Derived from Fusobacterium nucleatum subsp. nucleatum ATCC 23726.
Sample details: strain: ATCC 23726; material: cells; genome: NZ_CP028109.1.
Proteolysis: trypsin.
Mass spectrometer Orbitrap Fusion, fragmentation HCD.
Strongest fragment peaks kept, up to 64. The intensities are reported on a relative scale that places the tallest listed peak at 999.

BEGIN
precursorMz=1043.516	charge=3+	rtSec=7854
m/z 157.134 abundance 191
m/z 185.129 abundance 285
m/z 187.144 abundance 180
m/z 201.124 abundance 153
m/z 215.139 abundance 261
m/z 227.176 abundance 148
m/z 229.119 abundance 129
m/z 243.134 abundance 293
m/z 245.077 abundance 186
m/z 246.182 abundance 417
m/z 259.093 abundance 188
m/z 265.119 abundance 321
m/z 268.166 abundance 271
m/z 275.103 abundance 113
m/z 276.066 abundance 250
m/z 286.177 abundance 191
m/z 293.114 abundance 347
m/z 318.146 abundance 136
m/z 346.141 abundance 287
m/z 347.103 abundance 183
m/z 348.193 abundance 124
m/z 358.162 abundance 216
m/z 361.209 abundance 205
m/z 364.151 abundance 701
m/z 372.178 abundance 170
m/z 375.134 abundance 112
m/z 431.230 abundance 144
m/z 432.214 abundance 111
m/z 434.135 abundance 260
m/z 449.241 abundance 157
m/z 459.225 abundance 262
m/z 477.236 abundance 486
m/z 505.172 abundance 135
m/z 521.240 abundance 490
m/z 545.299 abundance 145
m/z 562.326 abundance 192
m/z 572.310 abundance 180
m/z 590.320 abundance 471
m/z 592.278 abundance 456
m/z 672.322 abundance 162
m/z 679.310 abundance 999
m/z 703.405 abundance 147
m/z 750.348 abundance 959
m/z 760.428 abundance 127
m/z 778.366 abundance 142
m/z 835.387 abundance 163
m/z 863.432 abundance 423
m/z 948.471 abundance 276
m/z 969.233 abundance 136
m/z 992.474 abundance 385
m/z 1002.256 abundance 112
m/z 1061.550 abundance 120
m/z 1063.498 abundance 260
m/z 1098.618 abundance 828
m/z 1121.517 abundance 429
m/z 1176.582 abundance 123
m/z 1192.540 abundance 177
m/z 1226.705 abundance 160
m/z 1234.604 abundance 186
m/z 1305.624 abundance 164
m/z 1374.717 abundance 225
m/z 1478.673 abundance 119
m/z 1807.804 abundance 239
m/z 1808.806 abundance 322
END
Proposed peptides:
  EYALLIGIDKEEYLDELEELASAC(+57.02)DVK: 99%
Modifications: carbamidomethylation on C24
Molecular formula: C138H218N30O50S
Calculated monoisotopic mass: 3127.5159 Da
Share of listed intensity explained: 77%
Backbone bonds with an ion: 18 of 26
Taxon: Fusobacterium nucleatum
Residues the ladder does not order: E1-Y2, I8-E12, Y13-L14, D15-E16, V26-K27
Fragment annotation: 157.134 = AL-CO internal; 185.129 = AL internal; 201.124 = ID-CO internal; 215.139 = EL-CO internal; 227.176 = LL internal; 229.119 = ID internal; 243.134 = EL internal; 245.077 = DE internal; 246.182 = y2+; 259.093 = EE internal; 265.119 = a2+; 275.103 = b2-H2O+; 276.066 = C(+57.02)D internal; 293.114 = b2+; 346.141 = b3-H2O+; 347.103 = AC(+57.02)D internal; 348.193 = YAL internal; 358.162 = LDE internal; 361.209 = y3+; 364.151 = b3+; 372.178 = ELE internal; 375.134 = C(+57.02)DV internal; 434.135 = SAC(+57.02)D internal; 449.241 = a4+; 459.225 = b4-H2O+; 477.236 = b4+; 521.240 = y4+; 562.326 = a5+; 572.310 = b5-H2O+; 590.320 = b5+; 592.278 = y5+; 679.310 = y6+; 703.405 = b6+; 750.348 = y7+; 760.428 = b7+; 863.432 = y8+; 992.474 = y9+; 1098.618 = b10-H2O+; 1121.517 = y10+; 1234.604 = y11+; 1374.717 = b12+; 1478.673 = y13+